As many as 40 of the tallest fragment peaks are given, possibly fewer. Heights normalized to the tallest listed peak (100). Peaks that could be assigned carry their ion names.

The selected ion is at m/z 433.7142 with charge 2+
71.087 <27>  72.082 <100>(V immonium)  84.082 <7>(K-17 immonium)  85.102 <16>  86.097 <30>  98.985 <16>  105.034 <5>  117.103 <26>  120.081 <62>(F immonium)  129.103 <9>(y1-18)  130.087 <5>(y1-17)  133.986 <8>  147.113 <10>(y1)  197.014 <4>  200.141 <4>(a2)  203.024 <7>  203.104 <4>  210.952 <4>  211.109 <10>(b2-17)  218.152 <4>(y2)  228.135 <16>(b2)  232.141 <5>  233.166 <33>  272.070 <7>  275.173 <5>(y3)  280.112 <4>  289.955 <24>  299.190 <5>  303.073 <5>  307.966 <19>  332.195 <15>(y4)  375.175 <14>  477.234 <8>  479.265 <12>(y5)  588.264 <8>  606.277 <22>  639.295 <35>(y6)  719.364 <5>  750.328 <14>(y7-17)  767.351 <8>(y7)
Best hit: VQC[Carbamidomethyl]FGGAK (99%)
Calculated mass: 865.4116 Da
Mass error: +2.6 ppm
Share of listed intensity explained: 51%
Measured neutral mass: 865.414 Da

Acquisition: Digestion enzyme: trypsin. Source instrument: Q Exactive.